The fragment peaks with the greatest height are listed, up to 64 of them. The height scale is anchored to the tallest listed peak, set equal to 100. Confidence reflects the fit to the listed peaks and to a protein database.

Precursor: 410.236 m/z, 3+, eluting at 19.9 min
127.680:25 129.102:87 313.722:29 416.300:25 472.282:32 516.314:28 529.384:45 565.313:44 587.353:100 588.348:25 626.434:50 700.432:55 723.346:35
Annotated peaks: 516.314 y4 | 587.353 y5 +A | 700.432 y6 +I | 472.282 y8^2 +DK | 565.313 y10^2 +AD
Shortlist:
#1 VADDKIAELVR: very high
Molecular formula: C53H93N15O18
Matched intensity: 45%
Bonds covered: 5 of 10
Neutral mass: 1227.686 Da
Residues whose order the peaks leave open: A2-D3, D4-K5, E8-R11

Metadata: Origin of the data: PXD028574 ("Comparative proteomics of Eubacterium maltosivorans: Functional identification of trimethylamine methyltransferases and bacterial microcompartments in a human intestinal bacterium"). The sample is from Eubacterium maltosivorans. Sample details: material: cells; medium: basal medium with 2.5 g/L peptone and 2.5 g/L yeast extract; treatment: carnitine; dose: 20 mM; time: late exponential phase. For digestion, trypsin was used. How were the spectra acquired? On Orbitrap Exploris 480, using HCD.